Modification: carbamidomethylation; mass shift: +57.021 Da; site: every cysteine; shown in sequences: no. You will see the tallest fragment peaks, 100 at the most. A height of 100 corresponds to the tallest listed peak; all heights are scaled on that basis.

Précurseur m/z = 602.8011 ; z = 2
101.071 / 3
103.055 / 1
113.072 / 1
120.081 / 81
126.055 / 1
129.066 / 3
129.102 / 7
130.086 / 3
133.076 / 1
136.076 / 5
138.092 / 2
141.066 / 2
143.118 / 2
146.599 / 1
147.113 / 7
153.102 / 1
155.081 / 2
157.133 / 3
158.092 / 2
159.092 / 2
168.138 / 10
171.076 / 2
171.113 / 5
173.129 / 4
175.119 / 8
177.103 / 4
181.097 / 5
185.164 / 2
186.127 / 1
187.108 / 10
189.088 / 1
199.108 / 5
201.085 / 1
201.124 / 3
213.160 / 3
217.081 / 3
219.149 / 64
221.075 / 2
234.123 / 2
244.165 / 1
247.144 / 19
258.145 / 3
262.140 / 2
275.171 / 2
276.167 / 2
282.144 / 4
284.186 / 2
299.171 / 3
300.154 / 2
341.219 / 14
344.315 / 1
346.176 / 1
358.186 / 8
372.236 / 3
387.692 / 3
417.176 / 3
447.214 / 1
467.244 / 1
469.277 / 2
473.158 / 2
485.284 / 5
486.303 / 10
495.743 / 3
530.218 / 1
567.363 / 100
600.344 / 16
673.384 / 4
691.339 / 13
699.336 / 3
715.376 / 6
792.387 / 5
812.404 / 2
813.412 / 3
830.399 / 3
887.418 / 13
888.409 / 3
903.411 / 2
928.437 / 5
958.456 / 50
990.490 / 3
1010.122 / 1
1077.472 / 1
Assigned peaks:
101.071  internal-AG-CO
120.081  imm(F)
129.066  internal-AG
143.118  internal-VA-CO
158.092  y1-NH3
171.113  internal-VA
175.119  y1
219.149  a2
247.144  b2
276.167  y2
358.186  y6²⁺
469.277  y4-NH3
486.303  y4
600.344  y5
715.376  y6
830.399  y7
887.418  y8
958.456  y9
Call: FVAGDDNPLTR
Confidence in the match: 99%
PTMs: none
Formula: C52H81N15O18
Monoisotopic mass: 1203.5884 Da
Intensity explained: 50%
Measured neutral mass: 1203.588 Da

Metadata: Enzyme: trypsin. Instrument for these spectra: Q Exactive. Where isotope peaks gave a fragment's charge, it was converted to its singly charged m/z.